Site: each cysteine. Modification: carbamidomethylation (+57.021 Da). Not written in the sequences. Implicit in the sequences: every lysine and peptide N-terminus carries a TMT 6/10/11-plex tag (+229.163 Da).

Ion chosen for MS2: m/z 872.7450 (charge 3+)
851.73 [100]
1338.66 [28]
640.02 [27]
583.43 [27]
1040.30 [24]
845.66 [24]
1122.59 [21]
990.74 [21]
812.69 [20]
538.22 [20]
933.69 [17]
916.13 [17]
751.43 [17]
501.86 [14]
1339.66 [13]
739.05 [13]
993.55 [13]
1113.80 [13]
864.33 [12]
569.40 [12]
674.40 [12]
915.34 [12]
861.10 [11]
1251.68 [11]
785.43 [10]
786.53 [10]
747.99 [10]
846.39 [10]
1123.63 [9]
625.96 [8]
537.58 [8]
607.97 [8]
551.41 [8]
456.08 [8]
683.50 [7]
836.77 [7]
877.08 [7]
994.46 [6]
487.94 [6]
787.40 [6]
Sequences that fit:
* TVM(ox)AHGCYLSEEELNVFSER [99%]
Molecular formula: C109[13C]4H175N28[15N]O38S2
Theoretical neutral mass: 2615.2199 Da
Precursor error: -2.6 ppm
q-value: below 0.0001
Organism: Rattus norvegicus
Residues the ladder does not order: T1-H5, G6-C7, S18-R20
Peak labels: 501.86 = b(7)++, 538.22 = y(4), 583.43 = b(8)++, 640.02 = b(9)++, 674.40 = b(10)-H2O++, 683.50 = b(10)++, 739.05 = b(11)-H2O++, 747.99 = b(11)++, 751.43 = y(6), 785.43 = b(5), 812.69 = b(12)++, 846.39 = y(7)-H2O, 877.08 = b(13)++, 933.69 = b(14)++, 990.74 = b(15)++, 993.55 = y(8), 994.46 = y(8) iso1, 1040.30 = b(16)++, 1113.80 = b(17)++, 1122.59 = y(9), 1123.63 = y(9) iso1, 1251.68 = y(10), 1338.66 = y(11), 1339.66 = y(11) iso1

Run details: Species: Rattus norvegicus. Experimental condition: strain: Han Wistar (RjHan:WI); time: 12 weeks on diet; diet: CDAA and CSAA animals mixed in one TMT plex. Protein cleavage by trypsin. Acquisition: CID on Orbitrap Fusion Lumos. The fragment scans are low resolution (about ±0.5 m/z).